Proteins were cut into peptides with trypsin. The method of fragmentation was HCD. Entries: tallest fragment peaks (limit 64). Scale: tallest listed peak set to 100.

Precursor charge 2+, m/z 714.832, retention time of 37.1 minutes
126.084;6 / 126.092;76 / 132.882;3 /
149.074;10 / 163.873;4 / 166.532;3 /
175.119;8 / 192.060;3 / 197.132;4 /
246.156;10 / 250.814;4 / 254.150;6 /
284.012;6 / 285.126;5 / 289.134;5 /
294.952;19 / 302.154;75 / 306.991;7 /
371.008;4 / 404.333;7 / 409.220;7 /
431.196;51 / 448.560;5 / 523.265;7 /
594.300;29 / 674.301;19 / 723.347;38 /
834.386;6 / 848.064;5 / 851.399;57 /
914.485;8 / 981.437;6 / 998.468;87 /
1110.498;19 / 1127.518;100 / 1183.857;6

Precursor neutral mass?
Neutral mass = 2 × (m/z − 1.00728) = 1427.649 Da.

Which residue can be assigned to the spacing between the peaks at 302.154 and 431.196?
Observed 129.042, residue mass 129.043, matched to glutamate (E).

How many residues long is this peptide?
11 residues long.

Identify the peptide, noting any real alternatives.
* (+42.01)-MKEFQEANYAR (confident)

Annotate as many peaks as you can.
y1 at 175.12; y2 at 246.16; b2-17 at 285.13; b2 at 302.15; y3 at 409.22; b3 at 431.20; y4 at 523.27; y5 at 594.30; y6 at 723.35; y7-17 at 834.39; y7 at 851.40; y8-17 at 981.44; y8 at 998.47; y9-17 at 1110.50; y9 at 1127.52

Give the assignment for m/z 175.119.
The signal at m/z 175.119 is annotated y1: the last residue (R), charge 1+.